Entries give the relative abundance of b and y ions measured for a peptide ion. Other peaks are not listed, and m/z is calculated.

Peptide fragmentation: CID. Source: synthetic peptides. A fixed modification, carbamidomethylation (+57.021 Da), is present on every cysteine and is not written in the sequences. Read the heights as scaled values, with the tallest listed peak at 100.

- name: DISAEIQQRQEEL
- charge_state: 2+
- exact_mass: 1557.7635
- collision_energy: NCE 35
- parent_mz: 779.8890
        mz     I(rel)        Ion
   229.118          1         b2
   261.145          4         y2
   316.150          3         b3
   387.187          6         b4
   390.187          5         y3
   465.736          1       y7^2
   516.230         20         b5
   518.246         10         y4
   521.270          4       b9^2
   522.278          1       y8^2
   585.299         14      b10^2
   586.799          4       y9^2
   622.318          3      y10^2
   629.314         33         b6
   649.820         38      b11^2
   665.833         44      y11^2
   674.347         37         y5
   714.342        100      b12^2
   757.373         21         b7
   802.405         30         y6
   885.431         26         b8
   930.464         39         y7
  1041.532         37         b9
  1043.548         24         y8
  1169.591         27        b10
  1172.591         11         y9
  1243.628          3        y10
  1298.634         39        b11
  1330.660          3        y11
  1427.676          1        b12

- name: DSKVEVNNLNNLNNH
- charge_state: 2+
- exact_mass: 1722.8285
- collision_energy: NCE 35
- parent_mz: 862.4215
        mz     I(rel)        Ion
   270.120          4         y2
   331.161          4         b3
   384.163         13         y3
   430.230         17         b4
   497.247         11         y4
   500.259          1       b9^2
   557.280          1      b10^2
   559.272         14         b5
   583.289          1      y10^2
   611.290         18         y5
   614.302          1      b11^2
   658.341         21         b6
   670.844          2      b12^2
   697.345          2      y12^2
   725.333         42         y6
   727.865          2      b13^2
   761.392         14      y13^2
   772.384          9         b7
   784.887          4      b14^2
   804.908        100      y14^2
   838.417         24         y7
   886.427          6         b8
   952.460         24         y8
   999.511         11         b9
  1066.502         64         y9
  1113.553         11        b10
  1165.571         38        y10
  1227.596          7        b11
  1294.613         41        y11
  1340.680         11        b12
  1393.682         18        y12
  1454.723          7        b13
  1568.766         12        b14

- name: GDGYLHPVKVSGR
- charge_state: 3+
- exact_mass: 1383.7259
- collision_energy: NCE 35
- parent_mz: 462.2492
        mz     I(rel)        Ion
   160.090          1       y3^2
   173.056          8         b2
   175.119          2         y1
   209.624          2       y4^2
   230.077          3         b3
   232.140          1         y2
   273.672          3       y5^2
   319.172          7         y3
   370.672          2       b7^2
   371.732         39       y7^2
   393.140          6         b4
   418.241          9         y4
   420.206          3       b8^2
   440.262         54       y8^2
   484.253          1       b9^2
   496.804         65       y9^2
   506.225          3         b5
   533.788          3      b10^2
   546.336          3         y5
   577.304          9      b11^2
   578.335         18      y10^2
   605.814          1      b12^2
   606.846        100      y11^2
   643.283         20         b6
   645.404          5         y6
   664.359          1      y12^2
   740.336          1         b7
   742.457         11         y7
   839.405          1         b8
   879.516          1         y8
   967.500          1         b9

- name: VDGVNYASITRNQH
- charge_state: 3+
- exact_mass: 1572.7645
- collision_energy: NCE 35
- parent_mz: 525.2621
        mz     I(rel)        Ion
   156.077          3         y1
   215.103          8         b2
   272.124          2         b3
   284.135          1         y2
   328.167          1       y5^2
   371.193          3         b4
   384.709          2       y6^2
   398.178          1         y3
   428.225          4       y7^2
   463.744         14       y8^2
   485.235          1         b5
   545.275          7       y9^2
   554.279          1         y4
   588.804          1      b11^2
   602.297         84      y10^2
   648.299          2         b6
   651.831          5      y11^2
   655.327          1         y5
   680.342        100      y12^2
   709.855          1      b13^2
   719.336          1         b7
   737.855         47      y13^2
   768.411          1         y6
   806.368          1         b8
   855.443          1         y7
   919.452          1         b9
   926.480          1         y8
  1020.500          1        b10

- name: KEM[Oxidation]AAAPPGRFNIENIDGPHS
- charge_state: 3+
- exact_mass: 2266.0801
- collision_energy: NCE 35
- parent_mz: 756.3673
        mz     I(rel)        Ion
   243.109          6         y2
   256.609          1       y5^2
   258.145          2         b2
   274.131          4       b5^2
   313.151          2       y6^2
   340.162          3         y3
   358.176          1       b7^2
   370.172          1       y7^2
   397.183         34         y4
   405.180          1         b3
   435.213          1       b9^2
   476.217          3         b4
   491.235          2       y9^2
   512.210          8         y5
   513.263          4      b10^2
   547.254          6         b5
   548.257          2      y10^2
   618.292         20         b6
   621.791          2      y11^2
   625.294          5         y6
   700.361         23      b13^2
   715.344         25         b7
   728.352         19      y13^2
   739.337         30         y7
   764.882          2      b14^2
   776.879          6      y14^2
   812.397          3         b8
   821.904          4      b15^2
   825.405         89      y15^2
   860.924         33      y16^2
   868.380          4         y8
   869.419          2         b9
   878.446          8      b16^2
   896.442         25      y17^2
   931.961         23      y18^2
   935.959        100      b17^2
   964.470         17      b18^2
   981.464          3         y9
  1005.479         19      y19^2
  1012.997          4      b19^2
  1025.520          3        b10
  1070.000         26      y20^2
  1081.526          2      b20^2
  1095.506          2        y10
  1172.588          1        b11
  1242.575          1        y11
  1286.631          1        b12
  1398.676          1        y12
  1399.715          1        b13
  1455.698          1        y13
  1552.750          1        y14
  1649.803          1        y15
  1755.885          1        b16

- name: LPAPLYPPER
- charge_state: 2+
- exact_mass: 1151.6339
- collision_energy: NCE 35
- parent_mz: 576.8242
        mz     I(rel)        Ion
   175.119          2         y1
   211.144         16         b2
   282.181         21         b3
   304.162          1         y2
   331.169          1       y5^2
   379.234          4         b4
   387.711          1       y6^2
   401.214          2         y3
   436.237         77       y7^2
   471.756         32       y8^2
   492.318          6         b5
   498.267         75         y4
   520.282         41       y9^2
   655.381         27         b6
   661.330         29         y5
   752.434          1         b7
   774.414         10         y6
   849.487          1         b8
   871.467        100         y7
   942.504         36         y8
   978.529          4         b9
  1039.557          3         y9

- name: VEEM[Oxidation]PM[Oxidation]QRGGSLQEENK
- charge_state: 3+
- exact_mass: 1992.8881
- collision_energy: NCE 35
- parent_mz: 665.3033
        mz     I(rel)        Ion
   195.603          1       y3^2
   229.118          9         b2
   260.124          1       y4^2
   261.156          2         y2
   324.153          1       y5^2
   358.161          4         b3
   380.695          1       y6^2
   390.198          1         y3
   424.211          1       y7^2
   505.196         10         b4
   517.226          2       b8^2
   519.241          2         y4
   545.736          1       b9^2
   559.283          5      y10^2
   574.247          2      b10^2
   602.249          1         b5
   617.763          2      b11^2
   623.313          3      y11^2
   647.299          9         y5
   674.305          1      b12^2
   696.830          1      y12^2
   738.334          2      b13^2
   745.357         55      y13^2
   749.284          1         b6
   760.384          1         y6
   818.875         33      y14^2
   847.416          1         y7
   867.377          4      b15^2
   877.343          1         b7
   883.396        100      y15^2
   904.437          1         y8
   924.399          1      b16^2
   961.458          2         y9
  1033.444          1         b8
  1090.466          1         b9
  1117.560          1        y10
  1147.487          1        b10
  1234.519          1        b11
  1347.603          1        b12
  1475.662          1        b13